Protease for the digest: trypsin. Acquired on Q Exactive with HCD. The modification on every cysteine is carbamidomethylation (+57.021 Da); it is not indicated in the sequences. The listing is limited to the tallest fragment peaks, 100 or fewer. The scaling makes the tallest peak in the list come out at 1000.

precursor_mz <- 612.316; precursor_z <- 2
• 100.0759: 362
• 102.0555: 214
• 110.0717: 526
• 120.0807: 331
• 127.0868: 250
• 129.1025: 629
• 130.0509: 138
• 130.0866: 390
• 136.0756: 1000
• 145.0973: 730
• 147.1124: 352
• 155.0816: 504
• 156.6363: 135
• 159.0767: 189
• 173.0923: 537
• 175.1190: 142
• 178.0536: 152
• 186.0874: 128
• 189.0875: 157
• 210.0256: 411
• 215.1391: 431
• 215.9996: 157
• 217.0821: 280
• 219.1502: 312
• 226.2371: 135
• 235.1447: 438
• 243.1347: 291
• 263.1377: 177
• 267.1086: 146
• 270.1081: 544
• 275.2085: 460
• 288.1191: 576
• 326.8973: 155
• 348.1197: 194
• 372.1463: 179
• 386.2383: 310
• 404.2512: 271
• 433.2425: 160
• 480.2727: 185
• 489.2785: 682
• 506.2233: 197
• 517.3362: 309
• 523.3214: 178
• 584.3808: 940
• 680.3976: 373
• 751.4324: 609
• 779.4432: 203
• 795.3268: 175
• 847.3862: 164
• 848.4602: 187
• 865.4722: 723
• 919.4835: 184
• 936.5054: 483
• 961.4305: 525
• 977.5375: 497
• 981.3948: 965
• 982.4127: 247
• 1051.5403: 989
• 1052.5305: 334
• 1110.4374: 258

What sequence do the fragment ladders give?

Precursor (2+) at m/z 612.316: neutral mass 1222.617 Da.

With water plus a proton (19.018) as the starting point, the y ladder from the C-terminus reads:
y1 147.1124: +128.0946 = K
y2 275.2085: +128.0961 = K
y3 404.2512: +129.0427 = E
y4 517.3362: +113.0850 = L/I
y5 680.3976: +163.0614 = Y
y6 751.4324: +71.0348 = A
y7 865.4722: +114.0398 = N
y8 936.5054: +71.0332 = A
y9 1051.5403: +115.0349 = D
MH+ - last y ion: 172.08 = a gap that fits A + T (order open)

The b ladder begins at 1.007 (a proton) and is read from the N-terminus:
b2 173.0923: +172.0850 = a gap that fits A + T (order open)
b3 288.1191: +115.0268 = D

These steps get as far as <172.0850>DANAYLEKK, leaving the gaps open. L = Leu or Ile.

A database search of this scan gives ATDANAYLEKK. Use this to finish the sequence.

The gap of 172.0850 is AT, calculated 172.085.
Its calculated mass is 1222.619 Da, and the precursor gives 1222.617.

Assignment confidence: 0.99
Annotation:
ion	m/z
Y immonium	136.08
y9	1051.54
a2	145.10
y7	865.47
y1-H2O	129.10
y6	751.43
b3	288.12
b3-H2O	270.11
b2	173.09
b2-H2O	155.08
y8	936.51
y2	275.21
internal LE-CO	215.14
y1-NH3	130.09
y5	680.40
y1	147.11
y3-H2O	386.24
y4	517.34
internal LE	243.13
internal TD	217.08
y3	404.25
E immonium	102.06
y7-NH3	848.46
y8-NH3	919.48
y7^2	433.24
internal TD-CO	189.09
internal AN	186.09